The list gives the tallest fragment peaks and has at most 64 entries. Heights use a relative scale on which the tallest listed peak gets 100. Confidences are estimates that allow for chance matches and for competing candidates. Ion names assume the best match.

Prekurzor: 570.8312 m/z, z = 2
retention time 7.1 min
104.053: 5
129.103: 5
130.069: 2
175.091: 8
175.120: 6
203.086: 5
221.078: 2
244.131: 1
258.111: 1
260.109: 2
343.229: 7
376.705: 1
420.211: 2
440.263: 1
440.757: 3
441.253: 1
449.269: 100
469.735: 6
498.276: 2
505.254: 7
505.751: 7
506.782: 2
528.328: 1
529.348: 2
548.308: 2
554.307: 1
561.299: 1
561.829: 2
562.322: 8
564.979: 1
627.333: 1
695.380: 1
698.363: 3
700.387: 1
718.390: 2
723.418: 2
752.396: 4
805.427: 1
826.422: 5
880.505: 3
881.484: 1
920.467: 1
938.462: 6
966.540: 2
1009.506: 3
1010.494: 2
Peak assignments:
| m/z | ion |
|---|---|
| 175.120 | y1 |
| 244.131 | b2 |
| 343.229 | y6 2+ |
| 440.263 | y8-H2O 2+ |
| 440.757 | y8-NH3 2+ |
| 449.269 | y8 2+ |
| 498.276 | y9-NH3 2+ |
| 506.782 | y9 2+ |
| 529.348 | y5 |
| 561.829 | p-H2O 2+ |
| 562.322 | p-NH3 2+ |
| 880.505 | y8-NH3 |
| 966.540 | b9 |
Rank 1: KDPDRLVAAR
P(correct): 99%
Lower-ranked matches: none
Chemical formula: C48H85N17O15 | Calculated monoisotopic mass: 1139.6411 Da | Precursor error: +5.9 ppm | Share of listed intensity explained: 59% | Protein match: Glutamine--fructose-6-phosphate aminotransferase [isomerizing] (glmS, A0A8S0VW29) | Location: 165-174 | Neutral mass: 1139.648 Da | Order taken from the database: P3-D4, L6-A9
Probable co-eluting peptide: MAGEGFKKASD, charge 2, m/z 570.77; its peaks: b2 203.086, y2 221.078, b3 260.109, y4 420.211, y5 548.308, y6 695.380, y7 752.396, b9 920.467, y9 938.462, y10 1009.506

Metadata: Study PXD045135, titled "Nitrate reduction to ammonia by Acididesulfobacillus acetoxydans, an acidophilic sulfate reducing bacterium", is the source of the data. The sample originates from Acididesulfobacillus acetoxydans. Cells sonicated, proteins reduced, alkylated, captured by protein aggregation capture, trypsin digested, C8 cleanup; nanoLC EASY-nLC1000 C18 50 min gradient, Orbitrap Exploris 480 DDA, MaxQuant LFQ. Conditions of this sample: strain: DSM 29876; material: cells; medium: anoxic basal medium with glycerol and yeast extract; time: mid-exponential phase; treatment: sulfate as electron acceptor (20 mM sulfate). The peptides come from proteins digested with trypsin. Setup: Orbitrap Exploris 480, HCD.